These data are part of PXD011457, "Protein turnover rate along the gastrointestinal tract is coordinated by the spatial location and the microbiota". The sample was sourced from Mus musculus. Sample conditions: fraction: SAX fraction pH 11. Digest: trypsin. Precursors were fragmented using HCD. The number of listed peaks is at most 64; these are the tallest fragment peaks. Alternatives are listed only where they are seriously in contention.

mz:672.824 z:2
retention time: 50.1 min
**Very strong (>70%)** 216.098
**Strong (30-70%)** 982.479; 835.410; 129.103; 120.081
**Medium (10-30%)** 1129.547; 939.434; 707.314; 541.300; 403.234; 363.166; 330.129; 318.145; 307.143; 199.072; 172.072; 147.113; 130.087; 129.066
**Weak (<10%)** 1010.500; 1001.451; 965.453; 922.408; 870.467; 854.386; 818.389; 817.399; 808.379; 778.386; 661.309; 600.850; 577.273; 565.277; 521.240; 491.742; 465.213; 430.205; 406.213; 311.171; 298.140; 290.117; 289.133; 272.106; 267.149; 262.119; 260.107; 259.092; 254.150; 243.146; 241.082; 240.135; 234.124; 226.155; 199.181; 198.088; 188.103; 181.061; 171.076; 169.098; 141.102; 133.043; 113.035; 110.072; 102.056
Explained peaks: {"immonium F": 120.081, "y1-H2O": 129.103, "y1-NH3": 130.087, "immonium C(cam)": 133.043, "y1": 147.113, "a2": 188.103, "b2-H2O": 198.088, "b2-NH3": 199.072, "b2": 216.098, "int NF-CO": 234.124, "int VC(cam)": 260.107, "int NF": 262.119, "y2-H2O": 289.133, "y2-NH3": 290.117, "y2": 307.143, "b3": 363.166, "y3": 406.213, "int GTRD": 430.205, "y8++": 491.742, "y4": 521.240, "y9++": 565.277, "y6": 778.386, "y7-H2O": 817.399, "y7-NH3": 818.389, "y7": 835.410, "b8-NH3": 922.408, "b8": 939.434, "y8-NH3": 965.453, "y8": 982.479, "y9": 1129.547}
Matches: {"TNFFGTRDVC(cam)K": "99%"}
Calculated mass: 1343.6292 Da
Bond coverage: 8 of 10
Neutral mass: 1343.633 Da
Residues the ladder does not order: T1-N2, T6-R7